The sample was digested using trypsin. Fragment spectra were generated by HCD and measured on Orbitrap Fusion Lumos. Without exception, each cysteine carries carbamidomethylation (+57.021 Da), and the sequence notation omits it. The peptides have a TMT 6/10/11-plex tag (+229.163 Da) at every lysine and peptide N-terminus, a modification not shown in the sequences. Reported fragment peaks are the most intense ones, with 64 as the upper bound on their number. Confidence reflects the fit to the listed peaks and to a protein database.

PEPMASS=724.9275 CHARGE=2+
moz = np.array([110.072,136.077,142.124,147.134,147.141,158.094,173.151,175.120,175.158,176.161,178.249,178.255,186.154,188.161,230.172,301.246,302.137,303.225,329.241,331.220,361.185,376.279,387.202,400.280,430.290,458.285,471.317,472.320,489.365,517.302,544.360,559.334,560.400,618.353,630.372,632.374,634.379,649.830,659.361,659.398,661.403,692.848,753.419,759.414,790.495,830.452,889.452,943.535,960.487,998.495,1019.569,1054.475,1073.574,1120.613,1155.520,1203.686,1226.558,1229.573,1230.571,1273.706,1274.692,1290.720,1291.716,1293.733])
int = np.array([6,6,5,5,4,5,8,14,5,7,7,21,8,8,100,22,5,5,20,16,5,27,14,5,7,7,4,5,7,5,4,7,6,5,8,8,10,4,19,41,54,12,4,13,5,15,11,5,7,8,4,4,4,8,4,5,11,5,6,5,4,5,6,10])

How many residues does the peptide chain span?
Number of residues: 9.

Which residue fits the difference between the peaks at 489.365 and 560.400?
The observed gap, 71.035, agrees with the residue mass of alanine (A), 71.037.

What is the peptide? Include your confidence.
VTNDTEAIK
Match confidence: almost certain
Could also be: nothing close

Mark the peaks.
376.279: y1 +K
489.365: y2 +I
560.400: y3 +A
790.495: y5 +TE
1019.569: y7 +ND
1120.613: y8 +T
329.241: b1 +V
430.290: b2 +T
659.361: b4 +ND
889.452: b6 +TE
960.487: b7 +A
1073.574: b8 +I
301.246: a1
302.137: int(TEA)
230.172: intact tag

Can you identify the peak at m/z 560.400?
The peak at m/z 560.400 belongs to y3, i.e. the last 3 residues (AIK), charge 1+.